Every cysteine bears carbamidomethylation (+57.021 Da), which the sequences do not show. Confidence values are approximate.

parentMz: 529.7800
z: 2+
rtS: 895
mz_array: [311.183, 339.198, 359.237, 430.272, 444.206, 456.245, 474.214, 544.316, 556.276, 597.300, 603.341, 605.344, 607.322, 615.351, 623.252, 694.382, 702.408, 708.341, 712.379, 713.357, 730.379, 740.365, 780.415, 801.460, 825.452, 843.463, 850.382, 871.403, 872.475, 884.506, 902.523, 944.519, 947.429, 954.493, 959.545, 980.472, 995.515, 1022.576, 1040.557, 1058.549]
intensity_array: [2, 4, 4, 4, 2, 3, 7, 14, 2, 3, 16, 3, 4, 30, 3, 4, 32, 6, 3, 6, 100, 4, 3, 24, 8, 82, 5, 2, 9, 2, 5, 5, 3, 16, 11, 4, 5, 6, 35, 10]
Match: NTLDANAAIR (99%)
PTMs: none
Calculated mass: 1057.5516 Da
Precursor error: -5.8 ppm
Explained intensity: 53%
Backbone bonds with an ion: 6 of 9
From protein: Importin N-terminal domain-containing protein (PDIGIT_LOCUS13461, A0A9W4USR1)
Protein positions: 12-21
Neutral mass: 1057.545 Da
Order not shown by the fragments: N1-T2, A8-R10
Explained peaks:
  359.237 y3
  430.272 y4
  444.206 b4
  544.316 y5
  615.351 y6
  713.357 y7-NH3
  730.379 y7
  825.452 y8-H2O
  843.463 y8
  1058.549 precursor

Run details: Sample origin: Periconia digitata. Recorded for this sample: strain: Y3 (CNCM I-4278); material: mycelium. Peptides were generated by digestion with trypsin. The spectra were recorded on timsTOF Pro.